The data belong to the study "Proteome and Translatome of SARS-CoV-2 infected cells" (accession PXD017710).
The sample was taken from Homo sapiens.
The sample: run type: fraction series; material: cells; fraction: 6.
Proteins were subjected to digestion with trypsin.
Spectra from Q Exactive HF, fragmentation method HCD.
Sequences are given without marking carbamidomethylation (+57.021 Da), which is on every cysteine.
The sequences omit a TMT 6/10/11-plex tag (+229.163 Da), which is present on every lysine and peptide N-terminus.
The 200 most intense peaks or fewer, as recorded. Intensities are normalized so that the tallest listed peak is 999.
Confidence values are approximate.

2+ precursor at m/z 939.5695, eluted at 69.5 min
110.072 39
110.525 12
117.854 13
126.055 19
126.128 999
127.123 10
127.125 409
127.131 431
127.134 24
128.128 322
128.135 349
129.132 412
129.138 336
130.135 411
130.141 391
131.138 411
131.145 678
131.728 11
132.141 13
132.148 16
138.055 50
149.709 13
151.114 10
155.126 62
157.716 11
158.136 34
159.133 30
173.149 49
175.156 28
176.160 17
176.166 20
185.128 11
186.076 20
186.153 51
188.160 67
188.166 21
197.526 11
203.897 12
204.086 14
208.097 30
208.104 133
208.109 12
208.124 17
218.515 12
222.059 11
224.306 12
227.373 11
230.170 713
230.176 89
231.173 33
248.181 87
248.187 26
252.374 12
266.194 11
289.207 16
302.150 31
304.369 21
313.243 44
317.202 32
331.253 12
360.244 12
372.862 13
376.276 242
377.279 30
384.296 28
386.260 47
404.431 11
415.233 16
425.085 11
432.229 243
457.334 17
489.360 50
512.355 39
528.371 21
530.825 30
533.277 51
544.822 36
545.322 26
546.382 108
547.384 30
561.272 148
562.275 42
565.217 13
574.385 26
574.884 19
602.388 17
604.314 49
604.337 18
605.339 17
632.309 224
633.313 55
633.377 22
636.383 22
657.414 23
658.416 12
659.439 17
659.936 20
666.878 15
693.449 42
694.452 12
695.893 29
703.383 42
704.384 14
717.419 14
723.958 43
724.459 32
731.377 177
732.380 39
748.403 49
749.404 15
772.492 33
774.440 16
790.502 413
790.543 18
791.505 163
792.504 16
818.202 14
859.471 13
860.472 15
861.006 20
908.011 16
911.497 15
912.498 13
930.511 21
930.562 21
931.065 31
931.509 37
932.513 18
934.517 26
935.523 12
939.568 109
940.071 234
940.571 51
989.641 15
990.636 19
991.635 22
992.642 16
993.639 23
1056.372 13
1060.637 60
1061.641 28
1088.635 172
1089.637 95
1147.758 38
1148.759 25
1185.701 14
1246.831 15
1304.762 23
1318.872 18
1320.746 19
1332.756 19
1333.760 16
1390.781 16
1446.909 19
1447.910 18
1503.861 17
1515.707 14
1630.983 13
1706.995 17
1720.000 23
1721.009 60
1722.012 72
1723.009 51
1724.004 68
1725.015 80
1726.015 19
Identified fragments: [(376.276, "y1"), (489.360, "y2"), (546.382, "y3"), (693.449, "y4"), (790.502, "y5"), (1147.758, "y6"), (574.385, "y6^2"), (1246.831, "y7"), (659.439, "y8^2"), (1446.909, "y9"), (723.958, "y9^2"), (317.202, "b1"), (432.229, "b2"), (561.272, "b3"), (632.309, "b4"), (731.377, "b5"), (1088.635, "b6"), (544.822, "b6^2"), (1332.756, "b8"), (666.878, "b8^2"), (528.371, "y3-H2O"), (289.207, "a1"), (533.277, "a3"), (604.314, "a4"), (703.383, "a5"), (1060.637, "a6"), (1304.762, "a8"), (930.562, "precursor-H2O^2"), (939.568, "precursor^2"), (302.150, "internal-PFG"), (415.233, "internal-PFGL"), (457.334, "internal-VK"), (602.388, "internal-KPF"), (657.414, "internal-EAVK"), (230.170, "whole tag"), (126.128, "reporter"), (127.123, "reporter"), (127.125, "reporter"), (127.131, "reporter"), (127.134, "reporter"), (128.128, "reporter"), (128.135, "reporter"), (129.132, "reporter"), (129.138, "reporter"), (130.135, "reporter"), (130.141, "reporter"), (131.138, "reporter"), (131.145, "reporter"), (132.141, "reporter iso1"), (132.148, "reporter iso1"), (231.173, "whole tag iso1"), (377.279, "y1 iso1"), (545.322, "b6^2 iso1"), (547.384, "y3 iso1"), (562.275, "b3 iso1"), (574.884, "y6^2 iso1"), (633.313, "b4 iso1"), (658.416, "internal-EAVK iso1"), (659.936, "y8^2 iso1"), (694.452, "y4 iso1"), (704.384, "a5 iso1"), (724.459, "y9^2 iso1"), (732.380, "b5 iso1"), (791.505, "y5 iso1"), (792.504, "y5 iso2"), (931.065, "precursor-H2O^2 iso1"), (940.071, "precursor^2 iso1"), (940.571, "precursor^2 iso2"), (1061.641, "a6 iso1"), (1089.637, "b6 iso1"), (1148.759, "y6 iso1"), (1333.760, "b8 iso1"), (1447.910, "y9 iso1")]
Candidate peptides: {"SDEAVKPFGLK": "confident"}
Mods: only the fixed ones; Calculated monoisotopic mass: 1877.1231 Da; Explained intensity: 80%; Backbone bonds with an ion: 10 of 10; Species: Homo sapiens; Order taken from the database: none